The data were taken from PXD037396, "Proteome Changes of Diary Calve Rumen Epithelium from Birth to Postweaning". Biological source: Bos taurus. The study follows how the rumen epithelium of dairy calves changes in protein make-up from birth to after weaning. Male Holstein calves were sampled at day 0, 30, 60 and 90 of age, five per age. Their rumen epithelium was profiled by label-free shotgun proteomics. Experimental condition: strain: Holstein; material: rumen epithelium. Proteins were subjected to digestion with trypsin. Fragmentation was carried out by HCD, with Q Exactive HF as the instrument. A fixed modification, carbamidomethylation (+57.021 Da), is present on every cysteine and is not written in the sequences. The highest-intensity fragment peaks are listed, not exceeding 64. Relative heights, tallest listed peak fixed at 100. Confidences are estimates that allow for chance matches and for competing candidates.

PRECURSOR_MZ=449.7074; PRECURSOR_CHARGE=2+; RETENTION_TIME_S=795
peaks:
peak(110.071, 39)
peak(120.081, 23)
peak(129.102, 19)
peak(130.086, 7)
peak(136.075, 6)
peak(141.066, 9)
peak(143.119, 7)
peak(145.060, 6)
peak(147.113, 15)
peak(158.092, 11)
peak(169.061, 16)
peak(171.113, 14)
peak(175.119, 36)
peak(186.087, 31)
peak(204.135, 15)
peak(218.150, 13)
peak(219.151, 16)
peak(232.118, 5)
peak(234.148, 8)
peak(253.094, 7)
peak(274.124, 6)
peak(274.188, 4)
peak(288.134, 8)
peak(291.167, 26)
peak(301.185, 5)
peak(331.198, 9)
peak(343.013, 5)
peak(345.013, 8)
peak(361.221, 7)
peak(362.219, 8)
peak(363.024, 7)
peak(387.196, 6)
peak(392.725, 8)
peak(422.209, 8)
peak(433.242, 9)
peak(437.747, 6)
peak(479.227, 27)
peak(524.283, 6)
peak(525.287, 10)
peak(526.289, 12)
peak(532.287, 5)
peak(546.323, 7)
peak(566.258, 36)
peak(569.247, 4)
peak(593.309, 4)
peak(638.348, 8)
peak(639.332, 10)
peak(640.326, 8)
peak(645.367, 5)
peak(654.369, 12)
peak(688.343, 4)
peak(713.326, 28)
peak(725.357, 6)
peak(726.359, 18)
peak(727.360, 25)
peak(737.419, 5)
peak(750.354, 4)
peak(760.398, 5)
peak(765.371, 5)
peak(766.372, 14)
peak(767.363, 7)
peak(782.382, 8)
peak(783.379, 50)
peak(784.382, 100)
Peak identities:
y1 +K: 147.113
y2 +G: 204.135
y3 +S: 291.167
y4 +M: 422.209
y5 +G: 479.227
y6 +S: 566.258
y7 +F: 713.326
b2 +AN: 186.087
y1-H2O: 129.102
y1-NH3: 130.086
b2-NH3: 169.061
a2: 158.092
F immonium: 120.081
Assignment: ANFSGMSGK (99%)
Theoretical neutral mass: 897.4015 Da; Explained intensity: 30%; Bond coverage: 7 of 8; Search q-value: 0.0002; Observed mass: 897.400 Da